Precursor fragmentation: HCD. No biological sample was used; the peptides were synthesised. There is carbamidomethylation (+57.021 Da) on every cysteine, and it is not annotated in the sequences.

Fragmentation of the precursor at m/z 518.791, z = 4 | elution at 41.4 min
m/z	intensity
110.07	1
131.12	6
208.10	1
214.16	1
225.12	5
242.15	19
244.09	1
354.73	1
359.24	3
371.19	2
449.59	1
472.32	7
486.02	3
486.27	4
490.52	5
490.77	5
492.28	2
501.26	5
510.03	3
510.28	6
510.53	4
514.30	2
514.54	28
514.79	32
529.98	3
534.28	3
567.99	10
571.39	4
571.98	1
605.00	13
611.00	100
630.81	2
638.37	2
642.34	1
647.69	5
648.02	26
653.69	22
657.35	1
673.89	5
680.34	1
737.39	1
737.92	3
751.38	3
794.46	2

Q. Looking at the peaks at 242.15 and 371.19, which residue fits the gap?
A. They sit 129.04 apart, and that matches glutamate (E) (residue mass 129.04).

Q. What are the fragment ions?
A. 110.07 Imm-H, 214.16 a2, 225.12 b2-NH3, 242.15 b2, 244.09 internal-EN, 354.73 y6++, 359.24 y3, 371.19 b3, 449.59 y11+++, 472.32 y4, 490.52 y16++++, 490.77 y16++++ iso1, 492.28 y12+++, 501.26 b12+++, 514.54 prec-NH3++++, 514.79 prec-NH3++++ iso1, 529.98 y13+++, 534.28 b13+++, 567.99 y14+++, 571.39 y5, 571.98 b14+++, 611.00 y15+++, 638.37 y10++, 653.69 y16+++, 673.89 y11++, 737.92 y12++, 751.38 b12++, 794.46 y13++

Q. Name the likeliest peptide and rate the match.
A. LQENLQAYRTFHVLLAR [99%]